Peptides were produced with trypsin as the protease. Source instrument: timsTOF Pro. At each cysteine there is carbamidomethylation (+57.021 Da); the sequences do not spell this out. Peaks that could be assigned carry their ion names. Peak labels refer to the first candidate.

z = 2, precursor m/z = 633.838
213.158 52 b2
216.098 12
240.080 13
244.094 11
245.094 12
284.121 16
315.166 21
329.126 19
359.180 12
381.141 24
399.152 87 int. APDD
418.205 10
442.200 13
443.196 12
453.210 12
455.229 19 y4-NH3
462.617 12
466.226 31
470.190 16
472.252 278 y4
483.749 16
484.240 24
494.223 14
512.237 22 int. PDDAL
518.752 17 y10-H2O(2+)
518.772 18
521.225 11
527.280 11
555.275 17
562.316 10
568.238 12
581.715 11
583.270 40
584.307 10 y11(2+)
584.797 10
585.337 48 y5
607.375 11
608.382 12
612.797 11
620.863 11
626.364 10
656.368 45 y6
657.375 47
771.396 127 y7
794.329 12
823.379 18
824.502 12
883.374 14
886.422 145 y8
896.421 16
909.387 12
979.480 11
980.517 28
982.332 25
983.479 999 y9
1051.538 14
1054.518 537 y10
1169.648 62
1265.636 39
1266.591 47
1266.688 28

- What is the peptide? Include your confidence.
  VLAPDDALPAER - 99%

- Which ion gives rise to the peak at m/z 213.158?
  It is b2 at m/z 213.158: the first 2 residues (VL), charge 1+.

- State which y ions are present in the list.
  y4, y5, y6, y7, y8, y9, y10 and y11.